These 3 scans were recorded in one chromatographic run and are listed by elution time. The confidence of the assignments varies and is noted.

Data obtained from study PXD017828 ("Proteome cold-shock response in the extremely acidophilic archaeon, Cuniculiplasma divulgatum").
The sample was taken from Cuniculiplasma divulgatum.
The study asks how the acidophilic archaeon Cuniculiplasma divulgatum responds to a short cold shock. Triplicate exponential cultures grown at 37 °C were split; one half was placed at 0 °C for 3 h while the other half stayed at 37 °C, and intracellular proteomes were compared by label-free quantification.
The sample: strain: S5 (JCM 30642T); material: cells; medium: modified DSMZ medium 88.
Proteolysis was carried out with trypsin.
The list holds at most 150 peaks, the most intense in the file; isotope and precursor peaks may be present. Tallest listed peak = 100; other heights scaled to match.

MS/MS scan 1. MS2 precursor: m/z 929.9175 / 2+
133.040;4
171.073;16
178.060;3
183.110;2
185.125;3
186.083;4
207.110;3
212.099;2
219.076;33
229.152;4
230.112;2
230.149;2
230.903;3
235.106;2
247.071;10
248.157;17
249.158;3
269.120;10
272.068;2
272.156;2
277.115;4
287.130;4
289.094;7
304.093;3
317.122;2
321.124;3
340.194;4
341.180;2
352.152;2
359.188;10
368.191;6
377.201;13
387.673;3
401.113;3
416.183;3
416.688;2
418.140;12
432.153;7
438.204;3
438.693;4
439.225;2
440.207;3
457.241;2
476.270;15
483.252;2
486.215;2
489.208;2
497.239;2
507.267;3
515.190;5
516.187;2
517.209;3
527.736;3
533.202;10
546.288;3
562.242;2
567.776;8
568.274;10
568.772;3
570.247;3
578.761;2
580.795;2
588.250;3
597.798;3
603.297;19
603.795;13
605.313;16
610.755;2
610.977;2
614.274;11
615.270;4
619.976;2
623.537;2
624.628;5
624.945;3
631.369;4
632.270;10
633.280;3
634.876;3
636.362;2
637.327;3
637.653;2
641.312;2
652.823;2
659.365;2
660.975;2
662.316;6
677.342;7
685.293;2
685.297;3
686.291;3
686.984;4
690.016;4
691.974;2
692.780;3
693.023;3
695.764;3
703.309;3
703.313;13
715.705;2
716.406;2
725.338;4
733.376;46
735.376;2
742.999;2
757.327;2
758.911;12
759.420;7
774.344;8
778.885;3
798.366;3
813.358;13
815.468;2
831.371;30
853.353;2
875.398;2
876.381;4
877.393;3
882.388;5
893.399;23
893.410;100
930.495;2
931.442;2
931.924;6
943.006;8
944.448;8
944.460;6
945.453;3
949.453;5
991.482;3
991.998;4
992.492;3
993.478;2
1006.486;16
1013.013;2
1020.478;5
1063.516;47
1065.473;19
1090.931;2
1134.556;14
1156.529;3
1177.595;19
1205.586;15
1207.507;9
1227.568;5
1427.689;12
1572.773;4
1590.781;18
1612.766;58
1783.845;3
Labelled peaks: none
Best match: no peptide assigned

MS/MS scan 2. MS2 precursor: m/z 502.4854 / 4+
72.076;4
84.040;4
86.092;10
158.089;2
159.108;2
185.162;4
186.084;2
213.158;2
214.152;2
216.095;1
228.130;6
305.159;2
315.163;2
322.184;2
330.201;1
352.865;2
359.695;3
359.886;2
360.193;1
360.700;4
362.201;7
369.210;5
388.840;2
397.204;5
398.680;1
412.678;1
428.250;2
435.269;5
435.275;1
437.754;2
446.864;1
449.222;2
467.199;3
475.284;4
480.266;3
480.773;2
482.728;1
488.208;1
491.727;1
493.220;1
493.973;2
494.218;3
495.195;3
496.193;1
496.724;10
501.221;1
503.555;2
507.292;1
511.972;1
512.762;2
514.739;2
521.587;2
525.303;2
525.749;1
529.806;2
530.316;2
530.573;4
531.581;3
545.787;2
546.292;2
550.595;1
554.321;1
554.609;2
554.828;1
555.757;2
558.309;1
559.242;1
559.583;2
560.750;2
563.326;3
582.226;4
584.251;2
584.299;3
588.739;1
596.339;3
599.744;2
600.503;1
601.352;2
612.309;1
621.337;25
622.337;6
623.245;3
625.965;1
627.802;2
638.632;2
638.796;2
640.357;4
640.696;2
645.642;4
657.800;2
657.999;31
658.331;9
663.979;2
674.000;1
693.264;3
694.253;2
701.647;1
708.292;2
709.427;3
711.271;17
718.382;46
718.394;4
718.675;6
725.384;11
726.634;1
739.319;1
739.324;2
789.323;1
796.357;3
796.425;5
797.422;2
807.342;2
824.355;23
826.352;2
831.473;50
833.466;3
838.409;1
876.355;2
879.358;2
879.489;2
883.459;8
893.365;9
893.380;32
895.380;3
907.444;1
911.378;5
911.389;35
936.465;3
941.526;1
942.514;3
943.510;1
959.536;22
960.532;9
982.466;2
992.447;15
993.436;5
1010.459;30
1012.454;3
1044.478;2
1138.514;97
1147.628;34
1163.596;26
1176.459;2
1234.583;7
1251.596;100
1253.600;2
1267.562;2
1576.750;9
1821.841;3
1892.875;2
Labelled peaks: none
Best match: unassigned

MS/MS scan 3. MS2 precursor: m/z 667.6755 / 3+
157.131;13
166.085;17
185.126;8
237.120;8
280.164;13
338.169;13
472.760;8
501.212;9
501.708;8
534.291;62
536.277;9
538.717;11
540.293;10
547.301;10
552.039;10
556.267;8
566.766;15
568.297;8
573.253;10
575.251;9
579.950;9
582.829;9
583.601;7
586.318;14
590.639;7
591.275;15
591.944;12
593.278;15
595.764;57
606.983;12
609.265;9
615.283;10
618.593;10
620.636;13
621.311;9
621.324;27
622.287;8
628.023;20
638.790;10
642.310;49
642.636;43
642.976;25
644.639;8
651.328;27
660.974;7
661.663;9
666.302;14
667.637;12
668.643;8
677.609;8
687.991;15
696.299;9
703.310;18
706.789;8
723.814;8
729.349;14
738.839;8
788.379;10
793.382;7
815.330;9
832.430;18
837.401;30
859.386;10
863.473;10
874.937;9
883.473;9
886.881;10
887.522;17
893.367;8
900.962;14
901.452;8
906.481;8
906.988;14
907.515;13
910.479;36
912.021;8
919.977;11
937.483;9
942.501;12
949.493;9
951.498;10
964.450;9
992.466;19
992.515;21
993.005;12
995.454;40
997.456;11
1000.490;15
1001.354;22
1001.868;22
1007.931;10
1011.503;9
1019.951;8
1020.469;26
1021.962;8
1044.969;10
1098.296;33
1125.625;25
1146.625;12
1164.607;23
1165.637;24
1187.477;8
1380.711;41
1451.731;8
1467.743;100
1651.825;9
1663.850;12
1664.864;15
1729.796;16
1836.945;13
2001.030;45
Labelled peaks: 166.085 y1; 237.120 y2; 338.169 y3; 534.291 y5; 621.324 y6; 661.663 p-H2O(3+); 832.430 b16(2+); 837.401 y8; 863.473 b8; 1146.625 b11-H2O; 1164.607 b11; 1380.711 b13; 1467.743 b14; 1663.850 b16; 1664.864 b16 13C
Best match: VDLVDHIASTISESPVTAF 0.65; anything else 0.35